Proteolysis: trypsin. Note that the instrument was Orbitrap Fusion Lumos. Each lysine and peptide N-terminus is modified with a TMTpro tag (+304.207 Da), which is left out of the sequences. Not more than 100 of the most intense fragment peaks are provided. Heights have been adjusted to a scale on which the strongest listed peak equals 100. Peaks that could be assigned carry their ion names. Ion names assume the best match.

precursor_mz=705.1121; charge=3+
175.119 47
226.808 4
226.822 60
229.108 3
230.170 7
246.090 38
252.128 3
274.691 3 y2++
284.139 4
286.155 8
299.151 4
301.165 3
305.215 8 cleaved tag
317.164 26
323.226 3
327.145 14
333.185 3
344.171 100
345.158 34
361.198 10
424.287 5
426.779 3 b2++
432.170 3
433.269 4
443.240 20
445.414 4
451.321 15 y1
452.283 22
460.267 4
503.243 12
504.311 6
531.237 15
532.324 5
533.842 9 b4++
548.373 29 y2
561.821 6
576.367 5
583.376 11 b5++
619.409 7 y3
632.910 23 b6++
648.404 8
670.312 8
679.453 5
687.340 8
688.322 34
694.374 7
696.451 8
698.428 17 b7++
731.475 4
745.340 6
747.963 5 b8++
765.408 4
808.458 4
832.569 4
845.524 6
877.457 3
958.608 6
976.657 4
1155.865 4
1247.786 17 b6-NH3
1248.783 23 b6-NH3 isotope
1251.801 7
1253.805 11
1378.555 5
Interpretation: KDITVVMVAPK (almost certain, 99%)
Modifications: only the fixed ones
Monoisotopic mass: 2112.3162 Da
Error: -0.8 ppm
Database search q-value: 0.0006